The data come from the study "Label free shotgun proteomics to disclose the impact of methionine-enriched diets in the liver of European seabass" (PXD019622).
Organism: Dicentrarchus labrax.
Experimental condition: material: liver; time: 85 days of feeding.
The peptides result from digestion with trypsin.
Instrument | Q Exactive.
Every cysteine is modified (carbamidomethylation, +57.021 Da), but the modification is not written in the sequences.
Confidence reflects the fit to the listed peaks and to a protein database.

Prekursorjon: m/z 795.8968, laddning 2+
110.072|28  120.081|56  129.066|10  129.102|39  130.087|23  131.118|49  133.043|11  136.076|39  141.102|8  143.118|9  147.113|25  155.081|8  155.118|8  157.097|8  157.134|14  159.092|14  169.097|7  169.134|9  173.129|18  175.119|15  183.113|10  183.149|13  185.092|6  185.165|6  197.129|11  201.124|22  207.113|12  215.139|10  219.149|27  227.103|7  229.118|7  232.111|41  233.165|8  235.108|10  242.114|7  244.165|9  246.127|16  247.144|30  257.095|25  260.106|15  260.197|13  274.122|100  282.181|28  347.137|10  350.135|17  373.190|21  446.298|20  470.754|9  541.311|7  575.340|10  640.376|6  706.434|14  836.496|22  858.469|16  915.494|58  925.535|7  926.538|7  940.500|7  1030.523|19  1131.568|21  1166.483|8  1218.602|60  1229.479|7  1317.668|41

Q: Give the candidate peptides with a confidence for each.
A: ICVSTDGPWESVLK (very strong, 99%)

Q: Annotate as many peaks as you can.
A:
y1-H2O: 129.102
y1-NH3: 130.087
imm C(cam): 133.043
y1: 147.113
imm W: 159.092
a2: 246.127
y2: 260.197
b2: 274.122
internal CVS: 347.137
b3: 373.190
y4: 446.298
y5: 575.340
y7: 858.469
y8: 915.494
y9: 1030.523
y10: 1131.568
y11: 1218.602
y12: 1317.668

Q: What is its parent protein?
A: 5-phosphohydroxy-L-lysine phospho-lyase (phykpl, A0A8C4FBT5), residues 394 to 407.